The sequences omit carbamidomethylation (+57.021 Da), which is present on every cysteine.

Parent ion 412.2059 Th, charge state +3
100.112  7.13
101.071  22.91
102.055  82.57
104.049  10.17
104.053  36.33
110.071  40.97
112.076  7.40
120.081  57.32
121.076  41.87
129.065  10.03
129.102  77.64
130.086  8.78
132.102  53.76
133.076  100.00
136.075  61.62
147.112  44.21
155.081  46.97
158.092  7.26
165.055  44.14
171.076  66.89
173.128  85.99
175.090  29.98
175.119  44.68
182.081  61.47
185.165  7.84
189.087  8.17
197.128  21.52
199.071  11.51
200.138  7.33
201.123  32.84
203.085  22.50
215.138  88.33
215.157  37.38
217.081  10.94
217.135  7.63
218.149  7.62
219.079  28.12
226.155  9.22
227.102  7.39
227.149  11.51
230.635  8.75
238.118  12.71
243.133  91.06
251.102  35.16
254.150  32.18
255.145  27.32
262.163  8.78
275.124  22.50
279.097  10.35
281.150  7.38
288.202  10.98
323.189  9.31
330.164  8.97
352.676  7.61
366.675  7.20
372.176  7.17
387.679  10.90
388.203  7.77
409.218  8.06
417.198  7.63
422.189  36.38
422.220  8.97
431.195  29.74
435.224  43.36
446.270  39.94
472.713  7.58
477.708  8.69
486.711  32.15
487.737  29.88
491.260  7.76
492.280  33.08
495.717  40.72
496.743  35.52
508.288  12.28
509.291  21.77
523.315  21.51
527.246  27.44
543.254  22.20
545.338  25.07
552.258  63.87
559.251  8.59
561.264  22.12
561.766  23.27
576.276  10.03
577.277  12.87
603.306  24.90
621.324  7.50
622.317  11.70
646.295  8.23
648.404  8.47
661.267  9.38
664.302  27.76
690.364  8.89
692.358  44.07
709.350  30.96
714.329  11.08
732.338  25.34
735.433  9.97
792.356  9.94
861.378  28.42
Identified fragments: 132.102 (y1 +L), 527.246 (y4 +HEE), 664.302 (y5 +H), 792.356 (y6 +Q), 496.743 (y8++ +SL), 561.264 (y9++ +E), 243.133 (b2 +LE), 330.164 (b3 +S), 487.737 (b8++), 552.258 (b9++ +E), 372.176 (y3-H2O), 646.295 (y5-H2O), 387.679 (y6-H2O++), 690.364 (b6-H2O), 543.254 (b9-H2O++), 215.138 (a2), 101.071 (immonium Q), 102.055 (immonium E), 110.071 (immonium H), 561.766 (y9++ M+1)
First choice: LESLQHHEEL - 99%
Modified residues: none
Chemical formula: C53H83N15O19
Theoretical neutral mass: 1233.5990 Da
Error: -2.5 ppm
Explained intensity: 26%
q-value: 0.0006
Measured neutral mass: 1233.596 Da
Order taken from the database: H7-E8

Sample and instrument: Sample species: Mus musculus. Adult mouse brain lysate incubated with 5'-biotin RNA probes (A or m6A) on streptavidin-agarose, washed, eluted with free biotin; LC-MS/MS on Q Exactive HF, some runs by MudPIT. Experimental condition: material: brain lysate; extract: RNA pulldown eluate (biotin elution). Protein cleavage by trypsin. Spectrometer: Q Exactive HF.